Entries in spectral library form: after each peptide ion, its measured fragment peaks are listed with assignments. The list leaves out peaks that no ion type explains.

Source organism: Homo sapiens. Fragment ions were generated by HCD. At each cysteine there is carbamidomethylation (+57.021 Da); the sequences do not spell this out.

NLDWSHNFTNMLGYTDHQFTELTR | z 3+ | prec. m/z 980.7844
120.081 : 100 "Imm-F"
1163.540 : 98 "y19^2 M+1"
110.072 : 97 "Imm-H"
975.113 : 91 "precursor-17^3"
1467.692 : 90 "y12"
228.134 : 87 "b2"
200.140 : 87 "a2"
1031.522 : 76 "y8"
136.076 : 73 "Imm-Y"
894.467 : 71 "y7"
734.345 : 69 "y12^2"
159.092 : 61 "Imm-W"
1163.032 : 58 "y19^2"
343.161 : 55 "b3"
175.119 : 54 "y1"
1229.534 : 45 "b10"
1146.550 : 29 "y9"
766.414 : 29 "y6"
1247.596 : 28 "y10"
705.839 : 27 "y11^2"
1094.512 : 26 "y18^2"
1037.483 : 25 "y17^2"
1206.554 : 24 "y20^2"
974.783 : 23 "precursor-18^3"
516.267 : 23 "y8^2"
866.729 : 21 "y21^3"
963.956 : 21 "y16^2"
243.134 : 21 "int EL"
619.342 : 21 "y5"
790.890 : 18 "y13^2"
1085.987 : 17 "y18-17^2"
725.342 : 17 "y12-18^2"
1410.678 : 16 "y11"
104.053 : 15 "Imm-M"
1087.980 : 15 "b18^2"
Match probability: 99%

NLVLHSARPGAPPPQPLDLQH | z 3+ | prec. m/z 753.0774
156.076 : 100 "y1"
110.071 : 70 "Imm-H"
228.134 : 54 "b2"
200.139 : 51 "a2"
327.202 : 42 "b3"
1116.625 : 22 "b11"
909.475 : 20 "y17^2"
722.384 : 18 "y6"
326.171 : 17 "int PLD"
571.302 : 16 "y10^2"
768.420 : 16 "b15^2"
966.016 : 14 "y18^2"
840.941 : 14 "y16^2"
267.108 : 14 "y2-17"
558.815 : 12 "b11^2"
266.124 : 10 "y2-18"
931.001 : 9 "b18^2"
284.134 : 8 "y2"
1044.542 : 8 "y9"
420.222 : 8 "int PPPQ"
664.377 : 8 "b6"
522.777 : 8 "y9^2"
607.340 : 8 "b12^2"
567.310 : 7 "int PLDLQ"
891.512 : 7 "b8"
226.118 : 7 "int PQ"
747.409 : 7 "precursor-17^3"
1141.593 : 4 "y10"
1535.825 : 4 "b15"
947.497 : 4 "y8"
397.219 : 4 "y3"
Match probability: 99%